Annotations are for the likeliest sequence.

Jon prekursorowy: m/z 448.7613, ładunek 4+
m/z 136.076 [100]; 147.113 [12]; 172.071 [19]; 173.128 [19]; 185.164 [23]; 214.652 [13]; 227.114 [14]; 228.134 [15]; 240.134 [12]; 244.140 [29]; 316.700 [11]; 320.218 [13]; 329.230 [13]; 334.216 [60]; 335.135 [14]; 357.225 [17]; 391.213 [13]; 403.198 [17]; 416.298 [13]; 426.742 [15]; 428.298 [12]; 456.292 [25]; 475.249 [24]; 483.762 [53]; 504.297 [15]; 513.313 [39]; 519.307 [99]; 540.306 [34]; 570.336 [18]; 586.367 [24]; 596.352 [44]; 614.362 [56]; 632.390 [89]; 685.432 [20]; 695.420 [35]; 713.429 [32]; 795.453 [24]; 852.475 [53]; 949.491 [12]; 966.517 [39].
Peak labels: 147.11 y1+; 416.30 y3+; 519.31 y4+; 632.39 y5+; 316.70 y5++; 795.45 y6+; 852.48 y7+; 426.74 y7++; 966.52 y8+; 483.76 y8++; 540.31 y9++; 244.14 b2+; 357.23 b3+; 456.29 b4+; 513.31 b5+; 614.36 b6+; 713.43 b7+; 949.49 y8-NH3+; 475.25 y8-NH3++; 227.11 b2-NH3+; 596.35 b6-H2O+; 695.42 b7-H2O+; 329.23 a3+; 428.30 a4+; 586.37 a6+; 685.43 a7+; 172.07 NG internal; 228.13 LN internal; 335.14 NGY internal; 136.08 imm(Y)
Best match: SRLVGTVLNGYLCLRK - confident, 99%
Modifications: none
Molecular formula: C79H138N24O21S
Share of listed intensity explained: 83%
Cleavages seen: 13 of 15
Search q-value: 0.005
Measured neutral mass: 1791.016 Da
Residues whose order the peaks leave open: S1-R2, L14-R15

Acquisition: Proteins were cut into peptides with trypsin. Instrument and fragmentation method: Orbitrap Exploris 480, HCD.